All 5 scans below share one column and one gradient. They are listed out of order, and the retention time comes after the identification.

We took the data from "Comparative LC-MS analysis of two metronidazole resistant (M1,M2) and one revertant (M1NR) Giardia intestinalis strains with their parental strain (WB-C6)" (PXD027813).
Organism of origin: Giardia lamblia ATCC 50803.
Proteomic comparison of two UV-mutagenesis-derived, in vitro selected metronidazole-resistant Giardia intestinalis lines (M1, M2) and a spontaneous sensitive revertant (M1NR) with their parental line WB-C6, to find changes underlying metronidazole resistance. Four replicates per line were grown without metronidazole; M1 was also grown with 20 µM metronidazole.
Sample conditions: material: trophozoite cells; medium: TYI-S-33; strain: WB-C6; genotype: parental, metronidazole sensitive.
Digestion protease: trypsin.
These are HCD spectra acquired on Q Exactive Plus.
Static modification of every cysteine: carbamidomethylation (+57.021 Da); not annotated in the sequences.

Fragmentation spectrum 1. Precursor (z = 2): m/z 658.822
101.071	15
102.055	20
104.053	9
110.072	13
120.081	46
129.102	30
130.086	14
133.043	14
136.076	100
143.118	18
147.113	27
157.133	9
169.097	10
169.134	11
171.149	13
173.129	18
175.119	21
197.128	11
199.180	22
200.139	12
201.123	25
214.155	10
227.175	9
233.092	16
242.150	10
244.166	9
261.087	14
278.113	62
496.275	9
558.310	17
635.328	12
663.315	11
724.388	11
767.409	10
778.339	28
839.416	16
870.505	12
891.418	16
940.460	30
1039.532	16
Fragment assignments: {"y1 +K": 147.113, "y4 +FTT": 496.275, "y6 +ID": 724.388, "y7 +D": 839.416, "y8 +T": 940.460, "y9 +V": 1039.532, "b2 +YN": 278.113, "y1-H2O": 129.102, "y1-NH3": 130.086, "b2-NH3": 261.087, "internal VT-CO": 173.129, "internal VT": 201.123, "immonium F": 120.081, "immonium Y": 136.076}
Match: YNVTDIDFTTK
Confidence: confident, 99%
Not ruled out: nothing close
RT: 68.4 min

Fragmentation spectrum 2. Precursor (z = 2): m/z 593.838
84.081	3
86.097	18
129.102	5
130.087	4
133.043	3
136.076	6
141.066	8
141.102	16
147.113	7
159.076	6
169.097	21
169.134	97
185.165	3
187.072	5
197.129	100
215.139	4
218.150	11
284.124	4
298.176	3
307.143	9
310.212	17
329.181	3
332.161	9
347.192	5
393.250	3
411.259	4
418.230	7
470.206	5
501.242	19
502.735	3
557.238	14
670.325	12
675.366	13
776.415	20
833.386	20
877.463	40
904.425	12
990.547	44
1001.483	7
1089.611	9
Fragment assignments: {"y1 +K": 147.113, "y2 +A": 218.150, "y3 +E": 347.192, "y4 +A": 418.230, "y7 +GSI": 675.366, "y8 +T": 776.415, "y9 +T": 877.463, "y10 +I": 990.547, "y11 +V": 1089.611, "b2 +PV": 197.129, "b3 +I": 310.212, "b4 +T": 411.259, "y1-H2O": 129.102, "y1-NH3": 130.087, "y3-H2O": 329.181, "b4-H2O": 393.250, "a2": 169.134, "internal TG-H2O": 141.066, "internal TG": 159.076, "internal IT": 215.139, "immonium K-NH3": 84.081, "immonium L/I": 86.097}
Match: PVITTGSIAEAK
Confidence: confident, 99%
Not ruled out: nothing close
RT: 44.5 min

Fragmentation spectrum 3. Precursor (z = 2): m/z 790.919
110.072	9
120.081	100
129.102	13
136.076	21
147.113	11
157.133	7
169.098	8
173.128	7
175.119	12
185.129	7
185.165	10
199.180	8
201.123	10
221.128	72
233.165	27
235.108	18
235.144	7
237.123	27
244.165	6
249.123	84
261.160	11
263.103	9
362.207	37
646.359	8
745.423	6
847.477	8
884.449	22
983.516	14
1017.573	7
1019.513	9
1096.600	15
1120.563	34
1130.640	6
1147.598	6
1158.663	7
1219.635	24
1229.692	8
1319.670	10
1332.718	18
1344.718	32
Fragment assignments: {"y2 +FA": 237.123, "y9": 1019.513, "y10 +T": 1120.563, "y11 +V": 1219.635, "y12 +L": 1332.718, "b2 +TF": 249.123, "b3 +L": 362.207, "b7": 847.477, "b10 +PTI": 1158.663, "b11 +A": 1229.692, "b12 +D": 1344.718, "a2": 221.128, "internal IA-CO": 157.133, "internal VT-CO": 173.128, "internal IA": 185.129, "internal VT": 201.123, "internal FL-CO": 233.165, "internal DF-CO": 235.108, "internal FL": 261.160, "internal DF": 263.103, "immonium F": 120.081}
Match: TFLVTERPTIADFA
Confidence: confident, 99%
Not ruled out: nothing close
RT: 89.5 min

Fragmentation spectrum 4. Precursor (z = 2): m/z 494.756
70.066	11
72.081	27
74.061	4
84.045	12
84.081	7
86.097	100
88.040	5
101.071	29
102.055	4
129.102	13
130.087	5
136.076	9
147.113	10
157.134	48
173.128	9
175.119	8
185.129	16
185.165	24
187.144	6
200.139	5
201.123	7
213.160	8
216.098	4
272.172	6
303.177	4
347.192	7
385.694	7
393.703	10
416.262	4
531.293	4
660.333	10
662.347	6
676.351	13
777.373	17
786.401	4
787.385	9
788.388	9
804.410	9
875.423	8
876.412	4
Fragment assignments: {"y1 +R": 175.119, "y2 +Q": 303.177, "y3 +L": 416.262, "y4 +D": 531.293, "y5 +E": 660.333, "y6 +Q": 788.388, "y7 +S": 875.423, "b2 +LS": 201.123, "y6-H2O++": 385.694, "a2": 173.128, "immonium E-H2O": 84.045, "immonium L/I": 86.097, "immonium D": 88.040, "immonium Q": 101.071, "immonium E": 102.055}
Match: LSQEDLQR
Confidence: confident, 99%
Not ruled out: nothing close
RT: 29.9 min

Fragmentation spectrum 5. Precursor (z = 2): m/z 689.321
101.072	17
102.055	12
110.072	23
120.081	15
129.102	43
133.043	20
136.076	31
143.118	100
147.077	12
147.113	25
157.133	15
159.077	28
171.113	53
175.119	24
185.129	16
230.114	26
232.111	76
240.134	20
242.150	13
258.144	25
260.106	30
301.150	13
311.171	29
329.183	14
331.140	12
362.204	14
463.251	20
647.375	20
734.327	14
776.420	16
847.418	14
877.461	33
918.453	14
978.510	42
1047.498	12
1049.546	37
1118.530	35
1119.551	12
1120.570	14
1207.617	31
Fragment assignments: {"y1 +K": 147.113, "y6": 734.327, "y7 +L": 847.418, "y8 +A": 918.453, "y9 +E": 1047.498, "y10 +A": 1118.530, "b2 +CV": 260.106, "b3 +A": 331.140, "y1-H2O": 129.102, "a1": 133.043, "a2": 232.111, "immonium Q": 101.072, "immonium E": 102.055}
Match: CVAEALEESQNK
Confidence: confident, 99%
Not ruled out: nothing close
RT: 38.5 min